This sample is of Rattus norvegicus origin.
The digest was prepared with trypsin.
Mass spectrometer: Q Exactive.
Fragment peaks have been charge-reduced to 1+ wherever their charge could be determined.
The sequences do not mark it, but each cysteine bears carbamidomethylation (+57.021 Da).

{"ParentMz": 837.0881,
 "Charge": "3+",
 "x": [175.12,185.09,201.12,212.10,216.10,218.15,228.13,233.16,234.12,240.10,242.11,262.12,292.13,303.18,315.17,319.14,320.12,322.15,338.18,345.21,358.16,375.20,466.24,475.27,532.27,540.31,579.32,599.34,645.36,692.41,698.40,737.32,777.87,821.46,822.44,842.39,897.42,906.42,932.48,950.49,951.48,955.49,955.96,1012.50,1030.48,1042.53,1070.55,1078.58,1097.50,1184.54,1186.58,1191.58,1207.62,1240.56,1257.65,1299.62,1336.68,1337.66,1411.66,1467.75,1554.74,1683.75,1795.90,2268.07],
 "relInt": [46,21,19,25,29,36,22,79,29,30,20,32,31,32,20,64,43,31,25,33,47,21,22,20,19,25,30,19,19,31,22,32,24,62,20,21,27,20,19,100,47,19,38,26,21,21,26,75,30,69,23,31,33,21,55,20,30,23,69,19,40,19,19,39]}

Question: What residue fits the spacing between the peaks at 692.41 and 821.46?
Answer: With a residue mass of 129.04, glutamate (E) matches the gap of 129.05.

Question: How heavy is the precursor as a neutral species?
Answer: Neutral mass = 3 × (m/z − 1.00728) = 2508.242 Da.

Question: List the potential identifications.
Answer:
1. KLEDLVQESMEEKEELLQYR - 0.99

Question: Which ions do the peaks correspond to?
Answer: y7 950.49, y8 1078.58, y6 821.46, internal LED 358.16, y1 175.12, y12 1554.74, y18 2268.07, y15^2 955.96, y9 1207.62, y5 692.41, y10 1336.68, y4 579.32, y14-18^2 897.42, y16^2 1012.50, y2 338.18, y12^2 777.87, y3 466.24, b6 698.40, b9 1042.53, y13^2 842.39, y14^2 906.42, b5 599.34, y7-18 932.48, b8 955.49

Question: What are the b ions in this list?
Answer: b5, b6, b8 and b9.